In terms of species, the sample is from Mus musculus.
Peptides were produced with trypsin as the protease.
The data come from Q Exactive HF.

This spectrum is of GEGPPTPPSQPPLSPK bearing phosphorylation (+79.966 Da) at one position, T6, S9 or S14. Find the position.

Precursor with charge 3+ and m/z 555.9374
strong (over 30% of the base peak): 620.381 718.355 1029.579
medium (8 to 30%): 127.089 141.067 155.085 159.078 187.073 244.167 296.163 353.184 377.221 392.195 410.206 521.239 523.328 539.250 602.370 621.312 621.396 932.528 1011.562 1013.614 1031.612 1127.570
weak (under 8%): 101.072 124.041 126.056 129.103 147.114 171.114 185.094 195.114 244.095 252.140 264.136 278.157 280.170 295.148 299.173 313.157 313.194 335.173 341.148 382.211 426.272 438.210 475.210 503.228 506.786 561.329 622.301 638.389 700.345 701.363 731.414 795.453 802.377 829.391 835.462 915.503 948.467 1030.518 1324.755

The modification is on S14: GEGPPTPPSQPPLS(+79.97)PK. The fragment evidence, y5 at 621.312 and y6 at 718.355, agrees with S14 but not with S9. Placement on S14 fits b6 at 539.250, y6 at 718.355 and y10 at 1127.570; placement on T6 does not.

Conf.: almost certain
Fragment ions:
m/z 147.114: y1
m/z 244.167: y2
m/z 621.312: y5
m/z 718.355: y6
m/z 1127.570: y10
m/z 187.073: b2
m/z 244.095: b3
m/z 341.148: b4
m/z 539.250: b6
m/z 129.103: y1-H2O
m/z 426.272: y4-H3PO4
m/z 523.328: y5-H3PO4
m/z 620.381: y6-H3PO4
m/z 700.345: y6-H2O
m/z 829.391: y7-NH3
m/z 932.528: y9-H3PO4
m/z 1029.579: y10-H3PO4
m/z 521.239: b6-H2O
m/z 802.377: b9-H2O
m/z 159.078: a2
m/z 185.094: internal-PS
m/z 195.114: internal-PP
m/z 296.163: internal-PPT
m/z 353.184: internal-GPPT
m/z 410.206: internal-PPSQ
m/z 101.072: Imm-Q